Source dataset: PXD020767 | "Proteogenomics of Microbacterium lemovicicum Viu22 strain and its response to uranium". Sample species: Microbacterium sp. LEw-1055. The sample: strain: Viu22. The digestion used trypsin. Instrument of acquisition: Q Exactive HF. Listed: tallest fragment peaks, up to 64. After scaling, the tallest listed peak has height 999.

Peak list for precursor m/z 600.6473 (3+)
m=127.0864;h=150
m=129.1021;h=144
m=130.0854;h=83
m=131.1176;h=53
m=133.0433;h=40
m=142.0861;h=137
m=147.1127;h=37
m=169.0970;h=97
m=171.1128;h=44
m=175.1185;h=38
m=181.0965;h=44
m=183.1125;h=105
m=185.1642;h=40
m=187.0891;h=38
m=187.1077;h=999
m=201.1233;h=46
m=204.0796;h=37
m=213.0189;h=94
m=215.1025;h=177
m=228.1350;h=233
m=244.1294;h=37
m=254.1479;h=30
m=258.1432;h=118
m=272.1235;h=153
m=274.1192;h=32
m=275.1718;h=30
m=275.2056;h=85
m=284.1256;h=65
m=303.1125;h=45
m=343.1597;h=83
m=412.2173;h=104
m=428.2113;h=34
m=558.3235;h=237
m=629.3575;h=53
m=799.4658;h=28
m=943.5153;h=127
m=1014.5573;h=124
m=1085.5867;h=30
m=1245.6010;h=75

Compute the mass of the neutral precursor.
By the relation M = (m/z − 1.00728) × 3, M is 1798.920 Da.

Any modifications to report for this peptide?
Yes. To report: carbamidomethylation on C7.

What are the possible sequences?
* DVGAVIC(cam)AAGSGLAPADKK	99%

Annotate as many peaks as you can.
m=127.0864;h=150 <unknown>
m=129.1021;h=144 <y1-H2O>
m=130.0854;h=83 <y1-NH3>
m=131.1176;h=53 <unknown>
m=133.0433;h=40 <immonium C(cam)>
m=142.0861;h=137 <unknown>
m=147.1127;h=37 <y1>
m=169.0970;h=97 <internal-AP>
m=171.1128;h=44 <internal-AV>
m=175.1185;h=38 <unknown>
m=181.0965;h=44 <unknown>
m=183.1125;h=105 <unknown>
m=185.1642;h=40 <unknown>
m=187.0891;h=38 <unknown>
m=187.1077;h=999 <a2>
m=201.1233;h=46 <unknown>
m=204.0796;h=37 <unknown>
m=213.0189;h=94 <unknown>
m=215.1025;h=177 <b2>
m=228.1350;h=233 <internal-VGA>
m=244.1294;h=37 <a3>
m=254.1479;h=30 <unknown>
m=258.1432;h=118 <internal-SGL>
m=272.1235;h=153 <b3>
m=274.1192;h=32 <internal-IC(cam)>
m=275.1718;h=30 <unknown>
m=275.2056;h=85 <y2>
m=284.1256;h=65 <internal-PAD>
m=303.1125;h=45 <internal-C(cam)AA>
m=343.1597;h=83 <b4>
m=412.2173;h=104 <internal-PADK>
m=428.2113;h=34 <unknown>
m=558.3235;h=237 <y5>
m=629.3575;h=53 <y6>
m=799.4658;h=28 <y8>
m=943.5153;h=127 <y10>
m=1014.5573;h=124 <y11>
m=1085.5867;h=30 <y12>
m=1245.6010;h=75 <unknown>

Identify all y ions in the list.
y1, y2, y5, y6, y8, y10, y11 and y12.

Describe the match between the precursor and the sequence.
By calculation the m/z is 600.6489, which means an error of -2.6 ppm.

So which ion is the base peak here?
m/z 187.1077 is due to a2, that is, the first 2 residues (DV), charge 1+, minus CO.

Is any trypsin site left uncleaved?
Missed cleavages: 1; C-terminal to K18.